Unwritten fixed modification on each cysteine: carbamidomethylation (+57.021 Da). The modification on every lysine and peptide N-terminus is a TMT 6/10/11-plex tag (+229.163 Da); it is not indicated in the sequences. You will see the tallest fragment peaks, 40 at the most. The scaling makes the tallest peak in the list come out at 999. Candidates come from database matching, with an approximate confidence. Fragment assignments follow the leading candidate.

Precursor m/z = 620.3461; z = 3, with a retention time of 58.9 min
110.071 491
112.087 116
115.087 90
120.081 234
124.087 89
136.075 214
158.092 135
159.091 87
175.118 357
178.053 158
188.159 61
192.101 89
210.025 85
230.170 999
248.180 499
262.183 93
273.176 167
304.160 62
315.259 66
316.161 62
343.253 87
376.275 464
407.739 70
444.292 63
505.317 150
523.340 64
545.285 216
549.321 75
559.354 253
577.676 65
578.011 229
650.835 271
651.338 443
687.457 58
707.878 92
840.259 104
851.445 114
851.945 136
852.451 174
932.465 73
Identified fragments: 175.118 = y1 +R, 559.354 = y5, 932.465 = y8 +EED, 545.285 = b3 +SNN, 407.739 = b5²⁺ +IR, 650.835 = b9²⁺, 158.092 = y1-NH3, 316.161 = y3-NH3, 112.087 = Imm-R-NH3, 230.170 = whole tag
Top hit: SNNIRIEEDLLGTR
P(correct): 0.90
Close rivals: nothing close
Chemical formula: C75[13C]4H136N23[15N]O27; Precursor error: +2.9 ppm; Bonds covered: 5 of 13; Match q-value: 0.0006; Observed mass: 1858.016 Da; Residues the ladder does not order: S1-N3, I4-R5, E7-D9, L10-T13

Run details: Proteolysis was carried out with trypsin.